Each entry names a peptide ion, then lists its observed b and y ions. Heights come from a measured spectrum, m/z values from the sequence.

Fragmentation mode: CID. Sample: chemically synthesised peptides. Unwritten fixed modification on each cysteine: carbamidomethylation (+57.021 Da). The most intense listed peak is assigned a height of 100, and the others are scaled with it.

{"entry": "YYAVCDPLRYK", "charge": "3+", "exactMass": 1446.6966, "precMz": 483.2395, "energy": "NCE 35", "peaks": [[327.134, 11.0, "b2"], [338.711, 7.0, "y5^2"], [398.171, 2.0, "b3"], [476.239, 2.0, "y7^2"], [525.774, 6.0, "y8^2"], [561.292, 100.0, "y9^2"], [642.824, 16.0, "y10^2"], [676.414, 2.0, "y5"], [772.297, 2.0, "b6"]]}

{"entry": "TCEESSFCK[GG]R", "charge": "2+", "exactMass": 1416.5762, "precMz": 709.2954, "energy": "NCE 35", "peaks": [[262.086, 29.0, "b2"], [391.128, 22.0, "b3"], [417.257, 20.0, "y2"], [449.714, 2.0, "y6^2"], [520.171, 27.0, "b4"], [577.287, 59.0, "y3"], [578.756, 22.0, "y8^2"], [607.203, 10.0, "b5"], [622.240, 1.0, "b9^2"], [658.772, 33.0, "y9^2"], [694.235, 5.0, "b6"], [724.356, 54.0, "y4"], [811.388, 70.0, "y5"], [841.303, 6.0, "b7"], [898.420, 100.0, "y6"], [1001.334, 3.0, "b8"], [1027.463, 56.0, "y7"], [1156.505, 71.0, "y8"], [1243.472, 13.0, "b9"]]}

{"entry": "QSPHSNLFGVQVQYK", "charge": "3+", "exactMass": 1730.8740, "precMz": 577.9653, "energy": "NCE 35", "peaks": [[216.098, 6.8, "b2"], [310.176, 15.1, "y2"], [326.146, 1.4, "b6^2"], [333.184, 11.0, "y5^2"], [382.719, 20.5, "y6^2"], [411.229, 19.2, "y7^2"], [438.235, 20.5, "y3"], [450.210, 4.1, "b4"], [456.222, 37.0, "b8^2"], [484.764, 67.1, "y8^2"], [534.267, 54.8, "b10^2"], [537.242, 41.1, "b5"], [541.306, 11.0, "y9^2"], [598.327, 21.9, "y10^2"], [641.843, 5.5, "y11^2"], [647.831, 17.8, "b12^2"], [651.284, 6.8, "b6"], [665.362, 91.8, "y5"], [710.373, 4.1, "y12^2"], [711.860, 13.7, "b13^2"], [758.899, 20.5, "y13^2"], [764.430, 37.0, "y6"], [793.392, 31.5, "b14^2"], [802.415, 6.8, "y14^2"], [821.452, 100.0, "y7"], [911.437, 9.6, "b8"], [968.520, 24.7, "y8"], [1067.527, 4.1, "b10"]]}

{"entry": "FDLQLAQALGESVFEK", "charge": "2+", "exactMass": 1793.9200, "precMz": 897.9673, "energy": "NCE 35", "peaks": [[276.155, 1.0, "y2"], [376.187, 2.0, "b3"], [423.224, 20.0, "y3"], [504.245, 8.0, "b4"], [522.292, 14.0, "y4"], [554.288, 1.0, "y10^2"], [589.806, 2.0, "y11^2"], [609.324, 37.0, "y5"], [617.329, 15.0, "b5"], [688.366, 24.0, "b6"], [710.378, 7.0, "y13^2"], [738.367, 20.0, "y6"], [766.920, 9.0, "y14^2"], [795.388, 100.0, "y7"], [816.425, 22.0, "b7"], [887.462, 25.0, "b8"], [908.472, 38.0, "y8"], [979.509, 43.0, "y9"], [1000.546, 60.0, "b9"], [1057.568, 10.0, "b10"], [1107.568, 42.0, "y10"], [1178.605, 45.0, "y11"], [1186.610, 22.0, "b11"], [1273.642, 10.0, "b12"], [1291.689, 19.0, "y12"], [1372.711, 6.0, "b13"], [1419.748, 3.0, "y13"], [1519.779, 6.0, "b14"], [1648.822, 8.0, "b15"]]}

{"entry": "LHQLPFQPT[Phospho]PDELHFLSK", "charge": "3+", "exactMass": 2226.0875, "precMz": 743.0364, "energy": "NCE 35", "peaks": [[234.145, 6.0, "y2"], [251.150, 20.0, "b2"], [295.176, 2.0, "b5^2"], [347.229, 4.0, "y3"], [372.724, 10.0, "y6^2"], [379.209, 22.0, "b3"], [432.740, 4.0, "b7^2"], [437.245, 3.0, "y7^2"], [481.266, 2.0, "b8^2"], [492.293, 24.0, "b4"], [494.297, 12.0, "y4"], [494.759, 7.0, "y8^2"], [543.285, 56.0, "y9^2"], [571.773, 4.0, "b9^2"], [589.346, 4.0, "b5"], [620.300, 5.0, "b10^2"], [631.356, 10.0, "y5"], [633.792, 68.0, "y10^2"], [677.813, 6.0, "b11^2"], [682.318, 100.0, "y11^2"], [736.414, 2.0, "b6"], [798.877, 3.0, "b13^2"], [819.882, 17.0, "y13^2"], [864.473, 64.0, "b7"], [867.406, 9.0, "b14^2"], [868.408, 66.0, "y14^2"], [873.483, 6.0, "y7"], [924.950, 20.0, "y15^2"], [940.940, 9.0, "b15^2"], [961.525, 1.0, "b8"], [988.510, 5.0, "y8"], [997.482, 14.0, "b16^2"], [1040.998, 3.0, "b17^2"], [1085.563, 16.0, "y9"], [1142.539, 5.0, "b9"], [1239.592, 1.0, "b10"], [1266.577, 4.0, "y10"], [1354.619, 2.0, "b11"], [1363.629, 13.0, "y11"]]}

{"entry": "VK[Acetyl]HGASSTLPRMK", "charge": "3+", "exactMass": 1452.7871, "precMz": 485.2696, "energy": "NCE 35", "peaks": [[147.113, 2.0, "y1"], [266.157, 6.0, "y4^2"], [268.153, 2.0, "b5^2"], [270.181, 12.0, "b2"], [311.669, 2.0, "b6^2"], [322.699, 5.0, "y5^2"], [355.185, 4.0, "b7^2"], [373.223, 4.0, "y6^2"], [405.709, 5.0, "b8^2"], [407.240, 8.0, "b3"], [416.739, 3.0, "y7^2"], [434.254, 3.0, "y3"], [460.255, 4.0, "y8^2"], [462.251, 7.0, "b9^2"], [464.262, 5.0, "b4"], [510.777, 1.0, "b10^2"], [524.284, 10.0, "y10^2"], [531.307, 52.0, "y4"], [535.299, 3.0, "b5"], [588.828, 4.0, "b11^2"], [592.814, 100.0, "y11^2"], [622.331, 3.0, "b6"], [644.391, 6.0, "y5"], [654.348, 6.0, "b12^2"], [677.867, 10.0, "y12^2"], [709.363, 3.0, "b7"], [745.439, 3.0, "y6"], [810.410, 6.0, "b8"], [919.503, 1.0, "y8"], [923.495, 2.0, "b9"]]}

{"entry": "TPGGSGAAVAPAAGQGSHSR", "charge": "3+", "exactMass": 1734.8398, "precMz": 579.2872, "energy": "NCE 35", "peaks": [[199.108, 3.1, "b2"], [200.109, 1.0, "y3^2"], [256.129, 1.0, "b3"], [262.151, 4.1, "y2"], [272.135, 3.1, "y5^2"], [313.151, 2.0, "b4"], [364.675, 7.1, "y7^2"], [399.210, 3.1, "y3"], [400.183, 15.3, "b5"], [435.712, 1.0, "y9^2"], [457.204, 2.0, "b6"], [484.239, 100.0, "y10^2"], [486.242, 6.1, "y4"], [519.757, 18.4, "y11^2"], [528.241, 4.1, "b7"], [543.263, 17.4, "y5"], [569.292, 13.3, "y12^2"], [599.278, 8.2, "b8"], [604.810, 17.4, "y13^2"], [640.329, 9.2, "y14^2"], [668.839, 15.3, "y15^2"], [671.322, 8.2, "y6"], [698.347, 16.3, "b9"], [712.355, 13.3, "y16^2"], [728.343, 33.7, "y7"], [737.855, 3.1, "b18^2"], [740.866, 16.3, "y17^2"], [769.384, 90.8, "b10"], [781.371, 2.0, "b19^2"], [799.381, 14.3, "y8"], [817.903, 3.1, "y19^2"], [870.418, 6.1, "y9"], [937.474, 5.1, "b12"], [967.470, 31.6, "y10"], [1008.511, 1.0, "b13"], [1038.508, 6.1, "y11"]]}

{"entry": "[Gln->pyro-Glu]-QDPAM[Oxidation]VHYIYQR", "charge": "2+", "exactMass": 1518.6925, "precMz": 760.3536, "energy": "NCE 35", "peaks": [[303.178, 1.0, "y2"], [324.119, 2.0, "b3"], [395.156, 5.0, "b4"], [440.227, 2.0, "y6^2"], [466.241, 12.0, "y3"], [542.192, 10.0, "b5"], [563.279, 5.0, "y8^2"], [579.325, 10.0, "y4"], [609.268, 2.0, "b10^2"], [641.260, 2.0, "b6"], [647.324, 100.0, "y10^2"], [704.838, 1.0, "y11^2"], [742.388, 24.0, "y5"], [778.319, 5.0, "b7"], [879.447, 24.0, "y6"], [941.382, 6.0, "b8"], [978.516, 8.0, "y7"], [1054.466, 6.0, "b9"], [1217.530, 1.0, "b10"], [1345.588, 1.0, "b11"]]}

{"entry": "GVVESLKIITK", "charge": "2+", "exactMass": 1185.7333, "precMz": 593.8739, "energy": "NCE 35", "peaks": [[248.160, 12.2, "y2"], [256.166, 5.4, "b3"], [357.213, 2.7, "b7^2"], [361.245, 8.1, "y3"], [385.208, 2.7, "b4"], [401.773, 5.4, "y7^2"], [466.295, 17.6, "y8^2"], [470.297, 2.7, "b9^2"], [472.240, 2.7, "b5"], [474.329, 18.9, "y4"], [515.829, 100.0, "y9^2"], [565.363, 5.4, "y10^2"], [585.324, 25.7, "b6"], [602.424, 10.8, "y5"], [713.419, 2.7, "b7"], [715.508, 12.2, "y6"], [802.540, 36.5, "y7"], [826.503, 13.5, "b8"], [931.582, 32.4, "y8"], [939.587, 18.9, "b9"], [1030.651, 13.5, "y9"], [1040.635, 8.1, "b10"]]}

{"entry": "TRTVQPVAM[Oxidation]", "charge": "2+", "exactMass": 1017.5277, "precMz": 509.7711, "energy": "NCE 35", "peaks": [[166.053, 11.0, "y1"], [237.090, 26.0, "y2"], [258.156, 3.0, "b2"], [391.730, 2.0, "b7^2"], [427.248, 11.0, "b8^2"], [433.212, 100.0, "y4"], [458.272, 9.0, "b4"], [459.247, 4.0, "y8^2"], [561.270, 7.0, "y5"], [586.331, 99.0, "b5"], [683.383, 2.0, "b6"], [761.386, 5.0, "y7"], [782.452, 42.0, "b7"], [853.489, 34.0, "b8"]]}

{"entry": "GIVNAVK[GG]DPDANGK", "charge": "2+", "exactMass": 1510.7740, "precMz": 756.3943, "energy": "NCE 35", "peaks": [[270.181, 2.0, "b3"], [318.177, 5.0, "y3"], [384.224, 6.0, "b4"], [389.214, 15.0, "y4"], [398.737, 3.0, "b7^2"], [455.261, 15.0, "b5"], [456.251, 3.0, "b8^2"], [479.733, 2.0, "y8^2"], [504.241, 4.0, "y5"], [529.267, 9.0, "y9^2"], [554.330, 18.0, "b6"], [562.291, 2.0, "b10^2"], [564.786, 6.0, "y10^2"], [597.809, 5.0, "b11^2"], [601.294, 100.0, "y6"], [621.807, 35.0, "y11^2"], [671.341, 54.0, "y12^2"], [683.341, 7.0, "b13^2"], [716.321, 80.0, "y7"], [727.884, 26.0, "y13^2"], [796.468, 34.0, "b7"], [911.495, 47.0, "b8"], [958.459, 80.0, "y8"], [1008.547, 1.0, "b9"], [1057.527, 33.0, "y9"], [1123.574, 10.0, "b10"], [1128.564, 18.0, "y10"], [1194.611, 9.0, "b11"], [1242.607, 10.0, "y11"], [1308.654, 6.0, "b12"], [1365.676, 4.0, "b13"]]}

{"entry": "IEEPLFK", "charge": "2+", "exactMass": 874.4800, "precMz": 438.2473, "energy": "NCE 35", "peaks": [[147.113, 17.0, "y1"], [243.134, 39.0, "b2"], [294.181, 17.0, "y2"], [317.184, 3.0, "y5^2"], [372.177, 67.0, "b3"], [381.705, 100.0, "y6^2"], [407.265, 18.0, "y3"], [469.229, 6.0, "b4"], [504.318, 24.0, "y4"], [582.313, 7.0, "b5"], [633.361, 82.0, "y5"], [729.382, 14.0, "b6"], [762.403, 35.0, "y6"]]}

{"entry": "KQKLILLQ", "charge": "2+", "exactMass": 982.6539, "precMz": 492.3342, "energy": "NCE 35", "peaks": [[147.076, 29.5, "y1"], [257.161, 3.8, "b2"], [260.160, 35.9, "y2"], [362.758, 5.1, "b6^2"], [364.257, 1.3, "y6^2"], [373.245, 14.1, "y3"], [385.256, 6.4, "b3"], [419.300, 24.4, "b7^2"], [428.287, 6.4, "y7^2"], [486.329, 7.7, "y4"], [498.340, 3.8, "b4"], [599.413, 3.8, "y5"], [611.424, 39.7, "b5"], [724.508, 41.0, "b6"], [727.508, 16.7, "y6"], [837.592, 100.0, "b7"], [855.566, 34.6, "y7"]]}